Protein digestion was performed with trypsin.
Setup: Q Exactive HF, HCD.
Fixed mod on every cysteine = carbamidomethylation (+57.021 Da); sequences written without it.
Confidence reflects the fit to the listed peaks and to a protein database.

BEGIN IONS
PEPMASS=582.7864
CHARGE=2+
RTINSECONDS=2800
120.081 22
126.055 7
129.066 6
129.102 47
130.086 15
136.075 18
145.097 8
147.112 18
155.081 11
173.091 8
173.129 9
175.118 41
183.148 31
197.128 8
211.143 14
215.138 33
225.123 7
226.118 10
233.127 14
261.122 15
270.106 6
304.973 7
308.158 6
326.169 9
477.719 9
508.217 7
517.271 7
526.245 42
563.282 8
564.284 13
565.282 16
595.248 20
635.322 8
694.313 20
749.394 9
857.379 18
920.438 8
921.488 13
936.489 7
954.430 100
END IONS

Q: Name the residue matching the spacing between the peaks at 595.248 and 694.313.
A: The interval measures 99.065 and matches valine (V), residue mass 99.068.

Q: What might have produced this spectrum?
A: LPPYVSSMDR
ID confidence: 98%

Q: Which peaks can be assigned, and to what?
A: 175.118: y1; 508.217: y4; 595.248: y5; 694.313: y6; 857.379: y7; 954.430: y8; 477.719: y8++; 526.245: y9++; 211.143: b2; 183.148: a2; 233.127: int(PY-CO); 261.122: int(PY); 136.075: Imm-Y

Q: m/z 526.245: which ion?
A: m/z 526.245 represents y9++, namely the last 9 residues (PPYVSSMDR), charge 2+.